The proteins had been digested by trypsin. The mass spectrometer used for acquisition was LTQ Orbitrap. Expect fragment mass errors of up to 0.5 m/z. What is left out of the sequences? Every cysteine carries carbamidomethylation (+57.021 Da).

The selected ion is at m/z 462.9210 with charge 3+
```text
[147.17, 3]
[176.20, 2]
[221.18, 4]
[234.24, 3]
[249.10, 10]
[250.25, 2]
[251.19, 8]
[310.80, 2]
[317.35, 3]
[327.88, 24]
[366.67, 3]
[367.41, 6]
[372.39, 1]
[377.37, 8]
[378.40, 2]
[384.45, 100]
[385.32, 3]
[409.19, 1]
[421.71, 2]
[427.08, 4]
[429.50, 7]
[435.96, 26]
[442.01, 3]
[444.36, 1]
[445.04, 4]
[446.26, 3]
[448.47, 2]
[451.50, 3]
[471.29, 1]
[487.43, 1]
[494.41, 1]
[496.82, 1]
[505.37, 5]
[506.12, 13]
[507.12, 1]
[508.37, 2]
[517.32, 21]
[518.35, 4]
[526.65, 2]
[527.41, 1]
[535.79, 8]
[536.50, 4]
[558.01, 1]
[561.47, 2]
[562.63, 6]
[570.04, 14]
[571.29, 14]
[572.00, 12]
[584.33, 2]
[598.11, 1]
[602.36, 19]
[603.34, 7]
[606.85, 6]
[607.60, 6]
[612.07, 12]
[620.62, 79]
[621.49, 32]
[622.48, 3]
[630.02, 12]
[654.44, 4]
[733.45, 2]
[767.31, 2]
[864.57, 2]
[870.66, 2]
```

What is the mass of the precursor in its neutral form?
The neutral mass is 1385.741 Da, from (m/z − 1.00728) × 3.

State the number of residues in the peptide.
The peptide has 12 residues.

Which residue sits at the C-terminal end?
Lysine, written K.

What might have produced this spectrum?
[Gln->pyro-Glu]-QHKKDIHAEAVK
How sure: 0.99

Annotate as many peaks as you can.
y1 +K (147.17) | y3 +AV (317.35) | y5 +AE (517.32) | y6 +H (654.44) | y6²⁺ (327.88) | y7²⁺ +I (384.45) | y8²⁺ +D (442.01) | y9²⁺ +K (506.12) | y10²⁺ +K (570.04) | b2 +[Gln->pyro-Glu]-QH (249.10) | b3 +K (377.37) | b4 +K (505.37) | b6 +DI (733.45) | b6²⁺ (367.41) | b7²⁺ +H (435.96) | b9²⁺ +AE (535.79) | b5-H2O (602.36) | b11-H2O²⁺ (612.07) | a2 (221.18) | b5 or b11²⁺ (620.62) | b3 iso1 (378.40) | y5 iso1 (518.35)

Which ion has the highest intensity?
Peak m/z 384.45 -> y7²⁺: the last 7 residues (IHAEAVK), charge 2+.

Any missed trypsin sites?
The sequence shows 2: after K3 and K4.

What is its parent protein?
Os07g0224000 protein (Os07g0224000, A0A0P0X424), residues 122 to 133; the same sequence is also encoded elsewhere (other genes: 5).

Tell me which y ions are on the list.
y1, y3, y5, y6, y7, y8, y9 and y10.